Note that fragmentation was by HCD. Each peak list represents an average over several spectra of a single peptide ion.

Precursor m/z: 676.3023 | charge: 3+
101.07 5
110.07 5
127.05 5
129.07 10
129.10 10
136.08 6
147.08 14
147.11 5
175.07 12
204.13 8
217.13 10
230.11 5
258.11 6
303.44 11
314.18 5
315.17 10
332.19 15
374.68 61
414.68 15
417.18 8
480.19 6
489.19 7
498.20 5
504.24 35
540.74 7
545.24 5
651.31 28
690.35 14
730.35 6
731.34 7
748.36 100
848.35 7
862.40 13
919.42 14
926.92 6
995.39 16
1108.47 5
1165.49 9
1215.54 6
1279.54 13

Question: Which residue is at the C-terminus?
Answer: Lysine, symbol K.

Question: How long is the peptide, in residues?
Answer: Residue count: 19.

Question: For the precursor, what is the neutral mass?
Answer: The calculation (m/z − 1.00728) × 3 returns 2025.885 Da.

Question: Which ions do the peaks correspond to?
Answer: y7 (748.36); y7(2+) (374.68); y5 (504.24); y6 (651.31); b9 (995.39); y3 (332.19); y9 (919.42); a2 (147.08); y8 (862.40); b12 (1279.54); b2 (175.07); y1-H2O (129.10); y3-NH3 (315.17); b11 (1165.49); int(PFGD) (417.18); y2 (204.13); b8 (848.35); y7-NH3 (731.34); b9-H2O(2+) (489.19); y7-H2O (730.35); immonium Y (136.08); y17(2+) (926.92); b12-CH4SO (1215.54); b3-H2O (258.11); b9(2+) (498.20); immonium H (110.07); y3-H2O (314.18); int(PFGDQ) (545.24); y1 (147.11); b10 (1108.47); int(TQ) (230.11); immonium Q (101.07)

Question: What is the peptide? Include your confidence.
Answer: SSTQYHGSM(ox)LGNPFGDQGK
Conf.: 0.99
Could also be: none

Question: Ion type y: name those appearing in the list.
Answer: y1, y2, y3, y5, y6, y7, y8, y9 and y17.

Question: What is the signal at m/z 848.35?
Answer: The ion b8 gives the peak at m/z 848.35; it corresponds to the first 8 residues (SSTQYHGS), charge 1+.